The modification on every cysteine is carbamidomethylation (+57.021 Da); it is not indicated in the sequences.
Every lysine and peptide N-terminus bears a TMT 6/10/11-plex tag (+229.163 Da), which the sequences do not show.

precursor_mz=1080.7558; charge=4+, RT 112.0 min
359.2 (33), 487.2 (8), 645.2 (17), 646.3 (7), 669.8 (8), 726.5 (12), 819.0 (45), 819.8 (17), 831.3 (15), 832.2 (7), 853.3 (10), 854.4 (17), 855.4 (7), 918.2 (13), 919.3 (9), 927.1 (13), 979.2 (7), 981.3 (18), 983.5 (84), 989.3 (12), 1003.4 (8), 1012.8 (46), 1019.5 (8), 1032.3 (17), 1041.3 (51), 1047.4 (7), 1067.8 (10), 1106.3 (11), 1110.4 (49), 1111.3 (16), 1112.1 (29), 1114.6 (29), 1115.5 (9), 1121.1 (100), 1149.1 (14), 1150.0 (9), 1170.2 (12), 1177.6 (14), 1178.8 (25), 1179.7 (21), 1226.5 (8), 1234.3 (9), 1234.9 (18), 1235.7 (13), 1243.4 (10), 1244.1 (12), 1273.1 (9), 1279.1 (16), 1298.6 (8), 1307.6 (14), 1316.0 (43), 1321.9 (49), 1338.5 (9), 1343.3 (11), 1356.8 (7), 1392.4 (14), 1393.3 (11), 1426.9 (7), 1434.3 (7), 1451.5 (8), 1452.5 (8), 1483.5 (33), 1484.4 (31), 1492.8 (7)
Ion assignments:
y3: 359.2
y4: 487.2
y6: 645.2
y8: 831.3
y10: 1019.5
y11: 1106.3
y19^2+: 927.1
y21^2+: 1012.8
y22^2+: 1041.3
y23^2+: 1114.6
y24^2+: 1178.8
y25^2+: 1243.4
y26^2+: 1307.6
b5: 853.3
b6: 981.3
b7: 1110.4
b9: 1338.5
b10: 1451.5
b12^2+: 819.0
b18^2+: 1149.1
b19^2+: 1177.6
b22^2+: 1356.8
b23^2+: 1392.4
y21-H2O^2+: 1003.4
y6 isotope: 646.3
y8 isotope: 832.2
b7 isotope: 1111.3
b10 isotope: 1452.5
Hits:
- MYTDIQEPMLNAAQEQFGGNPFATVGSSSTSGEGTQPSR [high]
Modified residues: only the fixed ones | Molecular formula: C180[13C]4H284N49[15N]O66S2 | Theoretical neutral mass: 4318.9950 Da | Error: -0.2 ppm | Explained intensity: 43% | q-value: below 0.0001 | Protein match: Ubiquilin-2 (Ubqln2, Q9QZM0) | Protein's organism: Mus musculus

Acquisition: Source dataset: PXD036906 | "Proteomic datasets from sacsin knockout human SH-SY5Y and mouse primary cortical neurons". Organism: Mus musculus. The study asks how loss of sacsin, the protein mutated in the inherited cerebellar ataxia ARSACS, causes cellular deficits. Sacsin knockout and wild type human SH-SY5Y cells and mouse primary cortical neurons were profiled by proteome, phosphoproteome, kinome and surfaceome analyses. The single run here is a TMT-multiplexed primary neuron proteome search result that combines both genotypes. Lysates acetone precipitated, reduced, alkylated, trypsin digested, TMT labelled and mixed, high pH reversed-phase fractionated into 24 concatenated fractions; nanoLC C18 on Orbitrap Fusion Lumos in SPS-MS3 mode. Digestion was done with trypsin. Tandem mass spectra were obtained by CID. Fragments were measured at unit resolution, so match them within 0.5 m/z.